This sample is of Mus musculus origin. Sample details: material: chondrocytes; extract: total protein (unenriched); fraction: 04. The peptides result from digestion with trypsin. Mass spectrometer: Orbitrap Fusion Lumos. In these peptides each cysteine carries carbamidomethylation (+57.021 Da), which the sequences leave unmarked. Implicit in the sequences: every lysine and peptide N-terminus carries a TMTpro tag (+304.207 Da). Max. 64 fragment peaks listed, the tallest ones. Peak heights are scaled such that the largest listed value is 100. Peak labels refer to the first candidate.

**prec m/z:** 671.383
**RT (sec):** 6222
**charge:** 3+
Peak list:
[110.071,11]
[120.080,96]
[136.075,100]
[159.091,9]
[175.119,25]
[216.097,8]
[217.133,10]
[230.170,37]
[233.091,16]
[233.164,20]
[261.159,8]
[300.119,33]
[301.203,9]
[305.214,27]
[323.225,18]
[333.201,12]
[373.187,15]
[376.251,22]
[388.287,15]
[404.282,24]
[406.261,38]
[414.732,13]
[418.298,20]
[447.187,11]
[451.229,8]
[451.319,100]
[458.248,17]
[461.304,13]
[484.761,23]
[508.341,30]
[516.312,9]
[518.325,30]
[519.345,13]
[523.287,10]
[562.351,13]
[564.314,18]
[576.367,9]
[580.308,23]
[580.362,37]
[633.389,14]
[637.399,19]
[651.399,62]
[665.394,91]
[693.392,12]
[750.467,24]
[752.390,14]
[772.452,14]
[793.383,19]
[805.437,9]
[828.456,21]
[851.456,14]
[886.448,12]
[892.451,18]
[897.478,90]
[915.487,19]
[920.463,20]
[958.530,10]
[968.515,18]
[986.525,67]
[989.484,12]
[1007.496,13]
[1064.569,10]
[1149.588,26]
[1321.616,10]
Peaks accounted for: {"imm(F)": 120.080, "imm(Y)": 136.075, "whole tag": 305.214, "y1": 451.319, "b2": 461.304, "b3": 518.325, "y2-18": 562.351, "y2": 580.362, "y3-18": 633.389, "a4": 637.399, "y3": 651.399, "b4": 665.394, "y4": 750.467, "b5": 828.456, "b6-18": 897.478, "b6": 915.487, "a7": 958.530, "b7-18": 968.515, "b7": 986.525, "b8": 1149.588}
Likeliest peptide: GVGFYSAYLVAEK - 0.99
PTMs: only the fixed ones
Elemental formula: C83[13C]14H148N16[15N]4O25
Peptide ends: one end was not made by the enzyme
Order not shown by the fragments: G1-V2